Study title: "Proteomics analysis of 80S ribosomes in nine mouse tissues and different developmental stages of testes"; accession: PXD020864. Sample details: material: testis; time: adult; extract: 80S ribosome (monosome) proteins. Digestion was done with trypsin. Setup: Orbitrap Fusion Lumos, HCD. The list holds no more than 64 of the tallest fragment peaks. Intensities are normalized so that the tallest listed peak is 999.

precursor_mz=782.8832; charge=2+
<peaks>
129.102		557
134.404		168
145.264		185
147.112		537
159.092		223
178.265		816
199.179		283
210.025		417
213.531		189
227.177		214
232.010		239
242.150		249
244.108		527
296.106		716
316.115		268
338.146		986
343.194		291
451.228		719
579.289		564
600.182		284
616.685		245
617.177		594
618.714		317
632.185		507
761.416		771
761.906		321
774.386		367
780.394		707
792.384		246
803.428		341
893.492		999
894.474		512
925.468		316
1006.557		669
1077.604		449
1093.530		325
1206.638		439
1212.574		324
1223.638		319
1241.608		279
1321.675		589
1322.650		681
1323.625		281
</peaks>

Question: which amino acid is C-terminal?
It is lysine (K).

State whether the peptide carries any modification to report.
The answer is no.

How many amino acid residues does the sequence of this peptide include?
Residues: 14.

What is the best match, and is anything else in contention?
- GWDEALLTMSKGEK: 0.99

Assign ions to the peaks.
y1-H2O = 129.102, y1 = 147.112, imm(W) = 159.092, b2 = 244.108, DEA internal = 316.115, parent-NH3++ = 774.386, y7 = 780.394, y8 = 893.492, y9 = 1006.557, y10 = 1077.604, y11 = 1206.638, y12 = 1321.675

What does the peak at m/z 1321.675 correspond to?
m/z 1321.675 is due to y12, that is, the last 12 residues (DEALLTMSKGEK), charge 1+.

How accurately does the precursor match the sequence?
The calculated m/z equals 782.8874; accordingly, the error equals -5.4 ppm.

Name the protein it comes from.
Peptidyl-prolyl cis-trans isomerase FKBP3 (Fkbp3, Q62446), residues 174 to 187.

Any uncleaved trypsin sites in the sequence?
n = 1; after K11.